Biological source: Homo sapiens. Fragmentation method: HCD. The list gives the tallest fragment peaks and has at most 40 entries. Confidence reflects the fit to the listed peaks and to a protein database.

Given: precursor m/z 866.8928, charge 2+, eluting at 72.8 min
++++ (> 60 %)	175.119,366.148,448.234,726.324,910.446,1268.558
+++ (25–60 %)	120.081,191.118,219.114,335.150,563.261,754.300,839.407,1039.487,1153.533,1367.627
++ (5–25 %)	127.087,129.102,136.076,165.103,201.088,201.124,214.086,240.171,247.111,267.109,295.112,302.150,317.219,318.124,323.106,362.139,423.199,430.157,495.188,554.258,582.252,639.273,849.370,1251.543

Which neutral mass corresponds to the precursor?
The expression (m/z − 1.00728) × 2 evaluates to 1731.771 Da.

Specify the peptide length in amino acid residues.
14 residues long.

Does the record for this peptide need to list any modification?
Yes, this peptide carries oxidation on M3 and carbamidomethylation on C13.

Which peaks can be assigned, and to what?
175.119	y1 +R
335.150	y2 +C[Carbamidomethyl]
448.234	y3 +I
563.261	y4 +D
726.324	y5 +Y
839.407	y6 +I
910.446	y7 +A
1039.487	y8 +E
1153.533	y9 +N
1268.558	y10 +D
1367.627	y11 +V
219.114	b2 +AF
366.148	b3 +M[Oxidation]
318.124	y2-NH3
1251.543	y10-NH3
302.150	b3-CH4SO
191.118	a2
201.088	int EA
247.111	int M[Oxidation]V
295.112	int FM[Oxidation]
362.139	int M[Oxidation]VD
430.157	int DNEA
120.081	immonium F
136.076	immonium Y

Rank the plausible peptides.
- AFM[Oxidation]VDNEAIYDIC[Carbamidomethyl]R	0.99

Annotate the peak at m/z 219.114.
The signal at m/z 219.114 corresponds to b2, namely the first 2 residues (AF), charge 1+.

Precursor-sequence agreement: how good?
The calculated m/z is 866.8871, so the error is +6.6 ppm.

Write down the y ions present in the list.
y1, y2, y3, y4, y5, y6, y7, y8, y9, y10 and y11.